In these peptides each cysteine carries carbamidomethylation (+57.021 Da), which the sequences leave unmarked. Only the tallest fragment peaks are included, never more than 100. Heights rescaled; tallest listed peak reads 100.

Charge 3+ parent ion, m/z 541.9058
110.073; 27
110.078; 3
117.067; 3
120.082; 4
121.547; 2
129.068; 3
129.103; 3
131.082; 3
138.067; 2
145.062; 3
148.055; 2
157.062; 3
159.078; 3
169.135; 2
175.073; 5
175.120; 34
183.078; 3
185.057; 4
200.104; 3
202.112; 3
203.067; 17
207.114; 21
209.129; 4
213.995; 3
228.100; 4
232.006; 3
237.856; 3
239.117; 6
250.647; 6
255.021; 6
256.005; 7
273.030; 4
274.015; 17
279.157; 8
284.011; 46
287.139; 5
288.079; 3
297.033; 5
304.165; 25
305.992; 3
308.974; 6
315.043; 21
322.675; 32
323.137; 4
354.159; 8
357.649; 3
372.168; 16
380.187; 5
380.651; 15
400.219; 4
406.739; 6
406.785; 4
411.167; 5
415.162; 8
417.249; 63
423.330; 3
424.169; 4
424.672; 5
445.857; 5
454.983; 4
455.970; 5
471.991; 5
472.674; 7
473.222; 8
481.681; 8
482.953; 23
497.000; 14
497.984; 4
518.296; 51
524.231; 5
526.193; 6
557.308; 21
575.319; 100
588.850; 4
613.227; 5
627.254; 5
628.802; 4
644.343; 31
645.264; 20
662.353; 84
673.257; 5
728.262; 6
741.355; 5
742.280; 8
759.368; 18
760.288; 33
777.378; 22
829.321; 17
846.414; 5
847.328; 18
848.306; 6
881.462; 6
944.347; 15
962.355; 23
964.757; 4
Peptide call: SFHTGN[Deamidated]DSDSGTLER
Match probability: 99%
Runners-up: none
Modified residues: deamidation on N6
Elemental formula: C65H98N20O29
Bond coverage: 11 of 14
Organism: Homo sapiens
Order not shown by the fragments: S1-H3, G5-N6
Peak labels: 575.319 -> y5, 662.353 -> y6, 417.249 -> y3, 518.296 -> y4, 175.120 -> y1, 760.288 -> b7, 322.675 -> y6-18^2, 644.343 -> y6-18, 110.073 -> imm H, 304.165 -> y2, 962.355 -> b9, 777.378 -> y7, 557.308 -> y5-18, 207.114 -> a2, 645.264 -> b6, 847.328 -> b8, 759.368 -> y7-18, 829.321 -> b8-18, 203.067 -> internal DS, 372.168 -> b3, 380.651 -> b7^2, 944.347 -> b9-18, 279.157 -> y5-18^2, 415.162 -> b8-18^2, 742.280 -> b7-18, 354.159 -> b3-18, 481.681 -> b9^2, 473.222 -> b4, 472.674 -> b9-18^2, 239.117 -> internal HT, 250.647 -> y4-18^2, 287.139 -> y2-17, 627.254 -> b6-18, 175.073 -> internal DS-28, 380.187 -> y7-18^2, 411.167 -> internal HTGN[Deamidated], 209.129 -> y3^2, 120.082 -> imm F, 424.169 -> b8^2, 323.137 -> b6^2, 400.219 -> y3-17, 185.057 -> internal DS-18, 159.078 -> internal TG, 131.082 -> internal TG-28, 117.067 -> internal SG-28, 145.062 -> internal SG

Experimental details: Source organism: Homo sapiens. The spectra were recorded with HCD fragmentation.